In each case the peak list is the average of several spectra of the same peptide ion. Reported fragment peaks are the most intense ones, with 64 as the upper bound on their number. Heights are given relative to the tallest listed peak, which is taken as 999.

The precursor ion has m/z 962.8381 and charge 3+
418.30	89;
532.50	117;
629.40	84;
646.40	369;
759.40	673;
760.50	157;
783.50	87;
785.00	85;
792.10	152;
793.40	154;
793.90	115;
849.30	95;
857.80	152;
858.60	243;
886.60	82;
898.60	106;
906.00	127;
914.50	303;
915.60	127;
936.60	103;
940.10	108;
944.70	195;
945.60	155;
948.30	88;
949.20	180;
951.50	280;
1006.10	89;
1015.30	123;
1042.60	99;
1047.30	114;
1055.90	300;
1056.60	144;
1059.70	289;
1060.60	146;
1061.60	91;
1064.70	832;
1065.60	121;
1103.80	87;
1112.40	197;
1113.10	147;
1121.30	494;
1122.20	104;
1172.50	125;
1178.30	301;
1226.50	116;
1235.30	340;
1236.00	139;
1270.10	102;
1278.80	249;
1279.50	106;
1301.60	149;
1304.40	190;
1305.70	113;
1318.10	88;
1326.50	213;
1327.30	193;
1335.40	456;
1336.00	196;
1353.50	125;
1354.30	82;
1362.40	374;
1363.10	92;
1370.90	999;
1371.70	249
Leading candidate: LVHSSNLFYNEPAIELSNVINNSLAK [confident, 99%]
Calculated mass: 2885.4923 Da; Share of listed intensity explained: 55%; Bond coverage: 12 of 25; Organism: Schizosaccharomyces pombe
Explained peaks:
418.30	89 "y4";
532.50	117 "y5";
629.40	84 "y6-NH3";
646.40	369 "y6";
759.40	673 "y7";
760.50	157 "y7 isotope";
783.50	87 "none";
785.00	85 "none";
792.10	152 "y15++";
793.40	154 "b14++";
793.90	115 "none";
849.30	95 "none";
857.80	152 "none";
858.60	243 "y8";
886.60	82 "none";
898.60	106 "b8";
906.00	127 "none";
914.50	303 "b16++";
915.60	127 "none";
936.60	103 "none";
940.10	108 "none";
944.70	195 "none";
945.60	155 "none";
948.30	88 "none";
949.20	180 "b17-H2O++";
951.50	280 "none";
1006.10	89 "none";
1015.30	123 "b18++";
1042.60	99 "y10-NH3";
1047.30	114 "none";
1055.90	300 "none";
1056.60	144 "none";
1059.70	289 "y10";
1060.60	146 "y10 isotope";
1061.60	91 "none";
1064.70	832 "b19++";
1065.60	121 "none";
1103.80	87 "none";
1112.40	197 "none";
1113.10	147 "none";
1121.30	494 "b20++";
1122.20	104 "none";
1172.50	125 "none";
1178.30	301 "b21++";
1226.50	116 "none";
1235.30	340 "b22++";
1236.00	139 "none";
1270.10	102 "none";
1278.80	249 "b23++";
1279.50	106 "none";
1301.60	149 "y12";
1304.40	190 "none";
1305.70	113 "none";
1318.10	88 "none";
1326.50	213 "none";
1327.30	193 "none";
1335.40	456 "b24++";
1336.00	196 "none";
1353.50	125 "none";
1354.30	82 "none";
1362.40	374 "none";
1363.10	92 "none";
1370.90	999 "b25++";
1371.70	249 "none"

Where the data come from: The sample material stems from Schizosaccharomyces pombe. Fragmentation was carried out by CID. Fragment m/z values are accurate only to about 0.5.